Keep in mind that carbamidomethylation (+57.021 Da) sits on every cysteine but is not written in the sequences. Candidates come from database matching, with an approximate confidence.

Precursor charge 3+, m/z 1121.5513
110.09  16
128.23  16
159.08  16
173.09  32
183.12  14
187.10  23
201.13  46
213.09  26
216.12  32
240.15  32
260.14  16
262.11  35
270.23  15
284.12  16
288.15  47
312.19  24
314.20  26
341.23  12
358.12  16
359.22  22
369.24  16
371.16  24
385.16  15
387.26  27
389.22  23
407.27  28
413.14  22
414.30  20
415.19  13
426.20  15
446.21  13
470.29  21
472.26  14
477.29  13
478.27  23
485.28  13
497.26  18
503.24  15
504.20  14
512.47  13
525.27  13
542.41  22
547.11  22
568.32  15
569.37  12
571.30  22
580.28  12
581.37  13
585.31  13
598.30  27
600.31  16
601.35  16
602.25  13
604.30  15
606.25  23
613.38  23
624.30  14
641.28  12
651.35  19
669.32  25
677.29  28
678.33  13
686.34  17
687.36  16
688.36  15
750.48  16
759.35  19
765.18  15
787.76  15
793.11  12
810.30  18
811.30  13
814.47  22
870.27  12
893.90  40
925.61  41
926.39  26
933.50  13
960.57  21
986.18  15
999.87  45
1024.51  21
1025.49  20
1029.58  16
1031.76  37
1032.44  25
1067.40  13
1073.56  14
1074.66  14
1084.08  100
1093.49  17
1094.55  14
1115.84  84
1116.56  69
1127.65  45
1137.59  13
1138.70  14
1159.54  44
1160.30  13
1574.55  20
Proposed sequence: VTGETNTDDLSPAPDAWSRPDIPLHAQAM(ox)LK (secure)
Mods: oxidation on M29; Formula: C145H228N40O50S; Precursor error: +2.1 ppm; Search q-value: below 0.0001; Observed mass: 3361.632 Da
Annotated peaks: 110.09 is imm H, 159.08 is imm W, 173.09 is a2, 183.12 is b2-H2O, 201.13 is b2, 260.14 is y2, 369.24 is b4-H2O, 387.26 is b4, 389.22 is y3-H2O, 407.27 is y3, 470.29 is b5-H2O, 478.27 is y4, 585.31 is b6-NH3, 606.25 is y5, 677.29 is y6, 678.33 is y6 13C, 686.34 is b7-NH3, 793.11 is b16++, 814.47 is y7, 925.61 is y16++, 933.50 is b9, 1024.51 is y9, 1031.76 is y18++, 1137.59 is y10, 1159.54 is y21++

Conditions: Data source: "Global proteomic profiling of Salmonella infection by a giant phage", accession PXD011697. The biological material was derived from Salmonella phage SPN3US. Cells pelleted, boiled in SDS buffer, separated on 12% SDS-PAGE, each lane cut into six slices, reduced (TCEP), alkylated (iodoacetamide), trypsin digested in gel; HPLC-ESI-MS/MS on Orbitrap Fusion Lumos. Sample details: material: cells; medium: M9CA medium with glucose. The proteins were cleaved with trypsin. Acquired on Orbitrap Fusion Lumos. Fragments were measured at unit resolution, so match them within 0.5 m/z.